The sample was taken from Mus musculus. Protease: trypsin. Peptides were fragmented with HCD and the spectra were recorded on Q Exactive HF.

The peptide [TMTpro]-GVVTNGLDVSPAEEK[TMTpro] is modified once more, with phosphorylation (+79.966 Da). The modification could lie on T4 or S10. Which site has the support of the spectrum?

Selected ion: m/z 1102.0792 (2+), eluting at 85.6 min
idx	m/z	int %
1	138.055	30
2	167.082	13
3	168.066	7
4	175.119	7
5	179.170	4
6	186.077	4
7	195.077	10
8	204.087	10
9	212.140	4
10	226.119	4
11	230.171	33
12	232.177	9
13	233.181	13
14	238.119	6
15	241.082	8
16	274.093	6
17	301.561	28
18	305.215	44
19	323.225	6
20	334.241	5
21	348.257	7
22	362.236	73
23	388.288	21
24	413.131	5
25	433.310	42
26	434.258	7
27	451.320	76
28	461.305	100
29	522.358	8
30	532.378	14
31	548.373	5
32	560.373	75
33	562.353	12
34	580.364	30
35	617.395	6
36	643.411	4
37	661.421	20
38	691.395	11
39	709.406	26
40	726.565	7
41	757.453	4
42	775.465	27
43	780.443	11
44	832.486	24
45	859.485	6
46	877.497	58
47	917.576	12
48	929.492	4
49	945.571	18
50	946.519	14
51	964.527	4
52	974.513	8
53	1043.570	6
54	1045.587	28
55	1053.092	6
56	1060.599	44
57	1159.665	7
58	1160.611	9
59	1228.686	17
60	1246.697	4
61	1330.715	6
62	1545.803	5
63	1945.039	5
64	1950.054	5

The modification is assigned to S10: [TMTpro]-GVVTNGLDVS[Phospho]PAEEK[TMTpro]. It is S10, and not T4, that fits b5+ at 775.465, b6+ at 832.486 and b8+ at 1060.599.

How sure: confident
Fragment ions: 461.305: b2+ | 451.320: y1+ | 560.373: b3+ | 362.236: b1+ | 877.497: y5+ | 305.215: cleaved tag | 1060.599: b8+ | 433.310: a2+ | 580.364: y2+ | 1045.587: y7-H3PO4+ | 775.465: b5+ | 709.406: y3+ | 832.486: b6+ | 661.421: b4+ | 945.571: b7+ | 1228.686: b10-H3PO4+ | 532.378: a3+ | 946.519: y6-H3PO4+ | 562.353: y2-H2O+ | 917.576: a7+ | 691.395: y3-H2O+ | 780.443: y4+ | 1160.611: y8-H3PO4+ | 1159.665: b9+ | 1053.092: p-H3PO4++ | 1330.715: y10-H3PO4+ | 1043.570: b8-NH3+ | 859.485: y5-H2O+ | 1545.803: y12-H3PO4+ | 334.241: a1+ | 757.453: b5-H2O+ | 643.411: b4-H2O+